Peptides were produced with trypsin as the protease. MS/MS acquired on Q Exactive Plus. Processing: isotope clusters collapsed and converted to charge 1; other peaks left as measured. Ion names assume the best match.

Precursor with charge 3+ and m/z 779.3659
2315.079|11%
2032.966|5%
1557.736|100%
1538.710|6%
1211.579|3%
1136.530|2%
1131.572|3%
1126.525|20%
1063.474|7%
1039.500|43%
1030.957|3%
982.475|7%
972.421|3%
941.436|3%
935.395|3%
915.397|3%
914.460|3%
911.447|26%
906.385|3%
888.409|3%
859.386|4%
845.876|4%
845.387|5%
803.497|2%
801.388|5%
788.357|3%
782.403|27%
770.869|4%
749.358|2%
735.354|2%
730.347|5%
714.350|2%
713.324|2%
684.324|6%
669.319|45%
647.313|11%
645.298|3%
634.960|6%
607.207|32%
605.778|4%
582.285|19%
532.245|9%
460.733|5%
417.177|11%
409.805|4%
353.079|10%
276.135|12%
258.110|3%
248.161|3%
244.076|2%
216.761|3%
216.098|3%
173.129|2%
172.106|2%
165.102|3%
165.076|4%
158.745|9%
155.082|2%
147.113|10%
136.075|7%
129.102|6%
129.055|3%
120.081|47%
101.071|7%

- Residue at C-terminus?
  The residue is lysine (K).

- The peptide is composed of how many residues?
  21 residues.

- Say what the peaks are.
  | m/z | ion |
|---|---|
| 147.113 | y1 +K |
| 248.161 | y2 +T |
| 582.285 | y5 +GNY |
| 669.319 | y6 +S |
| 782.403 | y7 +I |
| 911.447 | y8 +E |
| 982.475 | y9 +A |
| 1039.500 | y10 +G |
| 1126.525 | y11 +S |
| 845.387 | y16++ |
| 276.135 | b2 +FQ |
| 647.313 | b5 +KEN |
| 801.388 | b7 +PG |
| 1063.474 | b9 +FD |
| 532.245 | b9++ |
| 605.778 | b10++ +F |
| 713.324 | b13++ +SGA |
| 129.102 | y1-H2O |
| 788.357 | y15-NH3++ |
| 155.082 | internal PG |
| 216.098 | internal SGA |
| 258.110 | internal GAE |
| 417.177 | internal PGFD |
| 101.071 | immonium Q |
| 120.081 | immonium F |
| 136.075 | immonium Y |

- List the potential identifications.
  FQKENPGFDFSGAEISGNYTK
P(correct): 99%
Alternatives: -